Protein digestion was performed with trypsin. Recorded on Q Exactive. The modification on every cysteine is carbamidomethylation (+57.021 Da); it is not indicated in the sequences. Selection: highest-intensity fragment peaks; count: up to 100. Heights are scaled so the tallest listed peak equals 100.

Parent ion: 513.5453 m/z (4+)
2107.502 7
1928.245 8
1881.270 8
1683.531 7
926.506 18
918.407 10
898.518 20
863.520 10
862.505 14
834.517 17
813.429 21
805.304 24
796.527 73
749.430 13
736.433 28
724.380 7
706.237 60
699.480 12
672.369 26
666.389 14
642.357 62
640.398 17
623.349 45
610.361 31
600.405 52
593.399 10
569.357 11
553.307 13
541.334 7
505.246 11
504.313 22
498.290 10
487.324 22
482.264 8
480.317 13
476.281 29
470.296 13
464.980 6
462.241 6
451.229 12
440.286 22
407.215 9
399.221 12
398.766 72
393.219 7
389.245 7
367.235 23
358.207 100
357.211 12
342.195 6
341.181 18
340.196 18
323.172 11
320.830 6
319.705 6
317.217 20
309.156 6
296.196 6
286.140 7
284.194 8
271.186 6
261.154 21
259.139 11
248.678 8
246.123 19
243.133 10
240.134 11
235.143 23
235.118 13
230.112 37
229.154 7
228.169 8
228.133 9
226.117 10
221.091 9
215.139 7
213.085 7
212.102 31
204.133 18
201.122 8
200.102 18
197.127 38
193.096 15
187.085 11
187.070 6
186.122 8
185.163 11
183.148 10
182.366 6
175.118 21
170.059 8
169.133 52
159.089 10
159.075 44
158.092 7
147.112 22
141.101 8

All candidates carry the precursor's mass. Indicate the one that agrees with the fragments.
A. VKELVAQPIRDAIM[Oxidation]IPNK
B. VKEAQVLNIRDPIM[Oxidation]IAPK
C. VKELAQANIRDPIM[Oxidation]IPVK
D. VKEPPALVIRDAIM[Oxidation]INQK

Option A.

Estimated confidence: 99%
Fragment matches: 147.112 y1, 228.169 b2, 261.154 y2, 340.196 y3-H2O, 341.181 y3-NH3, 357.211 b3, 358.207 y3, 470.296 b4, 569.357 b5, 610.361 y11-CH4SO 2+, 640.398 b6, 642.357 y11 2+